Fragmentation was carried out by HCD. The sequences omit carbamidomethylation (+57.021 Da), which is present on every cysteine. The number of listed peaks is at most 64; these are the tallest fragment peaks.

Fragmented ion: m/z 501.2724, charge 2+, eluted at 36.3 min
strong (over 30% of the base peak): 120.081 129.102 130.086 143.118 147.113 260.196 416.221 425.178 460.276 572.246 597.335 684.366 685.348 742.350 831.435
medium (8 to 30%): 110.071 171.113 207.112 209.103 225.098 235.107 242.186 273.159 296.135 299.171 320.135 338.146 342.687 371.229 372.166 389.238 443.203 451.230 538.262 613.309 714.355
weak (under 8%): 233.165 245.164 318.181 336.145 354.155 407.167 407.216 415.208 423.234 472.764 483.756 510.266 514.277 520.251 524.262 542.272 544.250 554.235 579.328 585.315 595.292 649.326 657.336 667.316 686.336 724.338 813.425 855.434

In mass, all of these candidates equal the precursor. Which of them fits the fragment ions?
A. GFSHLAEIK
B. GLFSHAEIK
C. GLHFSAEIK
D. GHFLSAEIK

GLFSHAEIK, candidate B.

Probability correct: 99%
Fragment ions: imm(H) (110.071), imm(F) (120.081), y1-H2O (129.102), y1-NH3 (130.086), a2 (143.118), y1 (147.113), b2 (171.113), internal FS-CO (207.112), internal HA (209.103), internal SH (225.098), internal FS (235.107), y2-H2O (242.186), y2 (260.196), internal SHA (296.135), y5 2+ (299.171), b3 (318.181), internal HAE-H2O (320.135), internal HAE (338.146), y6 2+ (342.687), internal FSH-H2O (354.155), y3-H2O (371.229), internal FSH (372.166), y3 (389.238), y7-H2O 2+ (407.216), y7 2+ (416.221), internal SHAE (425.178), internal FSHA (443.203), internal HAEI (451.230), y4 (460.276), y8 2+ (472.764), a5 (514.277), b5-H2O (524.262), b5 (542.272), y5-H2O (579.328), a6 (585.315), b6-H2O (595.292), y5 (597.335), b6 (613.309), y6 (684.366), a7 (714.355), b7-H2O (724.338), b7 (742.350), y7-H2O (813.425), y7 (831.435), b8 (855.434)